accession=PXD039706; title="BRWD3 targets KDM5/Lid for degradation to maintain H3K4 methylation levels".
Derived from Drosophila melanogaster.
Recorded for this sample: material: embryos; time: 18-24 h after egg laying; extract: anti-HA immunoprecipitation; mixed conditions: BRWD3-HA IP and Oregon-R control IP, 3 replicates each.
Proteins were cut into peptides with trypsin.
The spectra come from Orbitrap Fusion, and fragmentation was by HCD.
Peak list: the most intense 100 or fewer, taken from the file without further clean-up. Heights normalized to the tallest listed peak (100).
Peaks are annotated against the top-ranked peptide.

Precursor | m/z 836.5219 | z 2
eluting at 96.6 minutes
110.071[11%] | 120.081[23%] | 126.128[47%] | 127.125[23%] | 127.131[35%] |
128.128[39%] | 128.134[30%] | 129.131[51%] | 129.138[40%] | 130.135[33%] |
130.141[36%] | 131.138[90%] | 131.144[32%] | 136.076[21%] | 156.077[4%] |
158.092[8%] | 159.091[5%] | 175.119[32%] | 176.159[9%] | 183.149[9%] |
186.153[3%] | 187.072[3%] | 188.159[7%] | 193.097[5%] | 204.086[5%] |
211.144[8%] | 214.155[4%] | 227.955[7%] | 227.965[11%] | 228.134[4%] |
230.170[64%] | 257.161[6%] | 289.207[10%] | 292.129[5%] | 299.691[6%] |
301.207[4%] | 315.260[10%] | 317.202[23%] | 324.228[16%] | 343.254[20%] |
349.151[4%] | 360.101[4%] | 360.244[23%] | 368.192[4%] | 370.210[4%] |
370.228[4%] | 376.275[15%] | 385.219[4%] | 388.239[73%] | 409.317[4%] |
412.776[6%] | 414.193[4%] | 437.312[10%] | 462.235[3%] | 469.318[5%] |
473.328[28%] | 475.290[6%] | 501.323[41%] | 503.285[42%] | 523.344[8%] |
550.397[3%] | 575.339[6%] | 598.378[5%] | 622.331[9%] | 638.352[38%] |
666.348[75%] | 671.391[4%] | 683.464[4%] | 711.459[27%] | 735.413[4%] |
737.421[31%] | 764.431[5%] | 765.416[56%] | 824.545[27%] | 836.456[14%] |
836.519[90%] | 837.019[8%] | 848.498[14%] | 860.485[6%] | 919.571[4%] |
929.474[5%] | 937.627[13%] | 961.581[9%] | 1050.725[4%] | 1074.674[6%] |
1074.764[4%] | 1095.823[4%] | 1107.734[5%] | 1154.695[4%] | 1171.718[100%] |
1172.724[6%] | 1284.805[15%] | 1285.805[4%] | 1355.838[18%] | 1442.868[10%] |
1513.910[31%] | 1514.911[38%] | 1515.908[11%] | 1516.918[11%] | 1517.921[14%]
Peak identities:
- 126.128: reporter
- 127.125: reporter
- 127.131: reporter
- 128.128: reporter
- 128.134: reporter
- 129.131: reporter
- 129.138: reporter
- 130.135: reporter
- 130.141: reporter
- 131.138: reporter
- 131.144: reporter
- 136.076: imm Y
- 158.092: y1-NH3
- 175.119: y1
- 183.149: internal LP-CO
- 211.144: internal LP
- 228.134: internal QV
- 230.170: tag ion
- 257.161: y2-NH3
- 289.207: a1
- 292.129: internal YQ
- 317.202: b1
- 324.228: internal LPL
- 349.151: internal GYQ
- 360.244: a2
- 370.228: b2-H2O
- 385.219: y3-NH3
- 388.239: b2
- 437.312: internal LPLL
- 462.235: internal LGYQ
- 473.328: a3
- 501.323: b3
- 550.397: internal PLLLL
- 598.378: b4
- 622.331: y5
- 683.464: a5
- 711.459: b5
- 735.413: y6
- 824.545: b6
- 836.519: prec^2
- 837.019: prec^2 iso1
- 848.498: y7
- 937.627: b7
- 961.581: y8
- 1074.674: y9
- 1107.734: b9
- 1154.695: y10-NH3
- 1171.718: y10
- 1172.724: y10 iso1
- 1284.805: y11
- 1285.805: y11 iso1
- 1355.838: y12
Assignment: [TMT6plex]-SALPLLLLGYQVR 99%
Monoisotopic mass: 1671.0286 Da
Error: +0.4 ppm
Bond coverage: 10 of 12
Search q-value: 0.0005
Protein's organism: Drosophila melanogaster
Measured neutral mass: 1671.029 Da